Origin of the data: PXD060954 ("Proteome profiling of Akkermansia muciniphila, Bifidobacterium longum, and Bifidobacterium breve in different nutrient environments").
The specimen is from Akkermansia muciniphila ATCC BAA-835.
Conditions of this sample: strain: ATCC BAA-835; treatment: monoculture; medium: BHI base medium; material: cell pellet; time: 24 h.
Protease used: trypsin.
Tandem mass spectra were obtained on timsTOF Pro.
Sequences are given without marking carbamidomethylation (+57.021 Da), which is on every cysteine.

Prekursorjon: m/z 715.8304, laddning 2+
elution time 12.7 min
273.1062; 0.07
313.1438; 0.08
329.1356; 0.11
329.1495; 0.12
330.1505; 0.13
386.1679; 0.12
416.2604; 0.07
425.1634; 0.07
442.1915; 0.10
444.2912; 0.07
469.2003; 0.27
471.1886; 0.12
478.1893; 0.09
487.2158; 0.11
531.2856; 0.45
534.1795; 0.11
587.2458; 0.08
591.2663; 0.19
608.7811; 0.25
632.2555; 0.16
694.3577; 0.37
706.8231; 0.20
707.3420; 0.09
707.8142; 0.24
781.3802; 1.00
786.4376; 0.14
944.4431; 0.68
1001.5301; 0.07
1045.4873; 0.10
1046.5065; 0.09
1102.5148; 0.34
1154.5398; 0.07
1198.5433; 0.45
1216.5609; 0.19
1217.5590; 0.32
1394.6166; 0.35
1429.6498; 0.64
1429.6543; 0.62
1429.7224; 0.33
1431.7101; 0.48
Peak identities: y3+ (416.26), y4+ (531.29), y5+ (694.36), y6+ (781.38), y7+ (944.44), y8+ (1045.49), y9+ (1102.51), y10+ (1216.56), y10++ (608.78), b3+ (329.15), b4+ (386.17), b5+ (487.22), y10-H2O+ (1198.54), b5-H2O+ (469.20), b6-H2O+ (632.26), p-H2O++ (706.82)
Best candidate: DVNGTYSYDQIR 0.99
Formula: C61H91N17O23
Theoretical neutral mass: 1429.6474 Da
Precursor mass error: -0.8 ppm
Intensity explained: 51%
Protein: beta-N-acetylhexosaminidase (Amuc_1924, B2UNM1)
Residues: 189-200
Observed mass: 1429.646 Da
Residues the ladder does not order: D1-V2, Q10-R12